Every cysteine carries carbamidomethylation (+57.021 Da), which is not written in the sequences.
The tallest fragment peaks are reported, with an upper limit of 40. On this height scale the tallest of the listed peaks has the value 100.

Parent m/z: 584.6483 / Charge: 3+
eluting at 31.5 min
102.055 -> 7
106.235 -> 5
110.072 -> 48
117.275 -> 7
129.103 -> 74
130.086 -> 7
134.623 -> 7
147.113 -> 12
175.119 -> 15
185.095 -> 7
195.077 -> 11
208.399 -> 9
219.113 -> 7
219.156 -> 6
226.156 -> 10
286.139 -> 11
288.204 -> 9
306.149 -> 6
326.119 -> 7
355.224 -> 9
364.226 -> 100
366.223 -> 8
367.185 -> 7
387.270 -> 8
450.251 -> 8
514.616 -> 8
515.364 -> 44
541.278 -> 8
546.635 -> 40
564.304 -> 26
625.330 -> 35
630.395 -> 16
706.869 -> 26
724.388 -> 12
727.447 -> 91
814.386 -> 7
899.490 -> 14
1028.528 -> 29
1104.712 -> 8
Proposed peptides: {"NPKGEVVEGDPDKVLR": "99%"}
Molecular formula: C75H126N22O26; Monoisotopic mass: 1750.9214 Da; Error: +1.0 ppm; Share of listed intensity explained: 68%; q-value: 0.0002; Protein: Mitochondrial import inner membrane translocase subunit TIM44 (TIMM44, O43615); Location: 403-418; Precursor neutral mass: 1750.923 Da; Order not shown by the fragments: P2-K3, G4-V6, G9-D10
Fragment ions: 102.055 E immonium | 175.119 y1 | 195.077 b2-NH3 | 226.156 internal-PK | 286.139 internal-GEV | 288.204 y2 | 355.224 y6-H2O++ | 364.226 y6++ | 387.270 y3 | 450.251 y8++ | 515.364 y4 | 546.635 y15+++ | 564.304 y10++ | 625.330 b6 | 630.395 y5 | 706.869 y13++ | 724.388 b7 | 727.447 y6 | 899.490 y8 | 1028.528 y9

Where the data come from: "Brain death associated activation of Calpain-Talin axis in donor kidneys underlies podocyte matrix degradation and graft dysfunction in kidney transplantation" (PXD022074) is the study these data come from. Sample organism: Homo sapiens. Conditions of this sample: run type: fraction series; material: kidney cortex biopsy, pooled; fraction: gel slice 15. Protease: trypsin. Instrument | Q Exactive HF.